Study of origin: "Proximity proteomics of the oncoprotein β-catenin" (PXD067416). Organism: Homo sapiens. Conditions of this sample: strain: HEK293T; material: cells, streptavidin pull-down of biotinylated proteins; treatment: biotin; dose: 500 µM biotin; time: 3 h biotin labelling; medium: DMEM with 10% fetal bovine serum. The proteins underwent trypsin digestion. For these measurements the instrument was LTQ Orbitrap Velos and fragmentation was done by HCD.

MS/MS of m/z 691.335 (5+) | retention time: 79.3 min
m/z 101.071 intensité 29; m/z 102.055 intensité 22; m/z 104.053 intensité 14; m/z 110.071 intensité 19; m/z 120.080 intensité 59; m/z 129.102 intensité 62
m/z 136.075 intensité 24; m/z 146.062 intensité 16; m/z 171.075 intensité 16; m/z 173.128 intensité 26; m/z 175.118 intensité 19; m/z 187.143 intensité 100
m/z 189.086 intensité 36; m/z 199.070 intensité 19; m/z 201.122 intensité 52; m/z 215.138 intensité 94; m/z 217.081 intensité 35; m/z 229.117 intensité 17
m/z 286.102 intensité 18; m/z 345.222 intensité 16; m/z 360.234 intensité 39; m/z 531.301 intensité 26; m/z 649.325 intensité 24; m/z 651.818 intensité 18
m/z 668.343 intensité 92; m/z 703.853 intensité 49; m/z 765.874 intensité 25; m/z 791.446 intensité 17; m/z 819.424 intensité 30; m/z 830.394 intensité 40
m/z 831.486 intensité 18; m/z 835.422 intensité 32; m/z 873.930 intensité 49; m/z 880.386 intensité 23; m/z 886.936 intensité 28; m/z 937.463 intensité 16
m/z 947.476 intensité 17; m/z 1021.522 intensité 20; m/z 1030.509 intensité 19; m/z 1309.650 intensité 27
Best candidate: LSVKDFEQTLDTDSTLEDLSGHSVSVSSDKGR
P(correct): 0.90
Lower-ranked matches: none close
Modified residues: none; Formula: C144H234N40O58; Monoisotopic mass: 3451.6591 Da; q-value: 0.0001; Source protein: Centrosome-associated protein 350 (CEP350, Q5VT06); Protein's organism: Homo sapiens
Identified fragments:
  175.12 y1
  360.23 y3
  649.33 y6
  835.42 y8
  1021.52 y10
  651.82 y13^2
  765.87 y15^2
  830.39 y16^2
  886.94 y17^2
  937.46 y18^2
  201.12 b2
  819.42 b7
  947.48 b8
  1030.51 b9-18
  173.13 a2
  101.07 imm. Q
  102.06 imm. E
  110.07 imm. H
  120.08 imm. F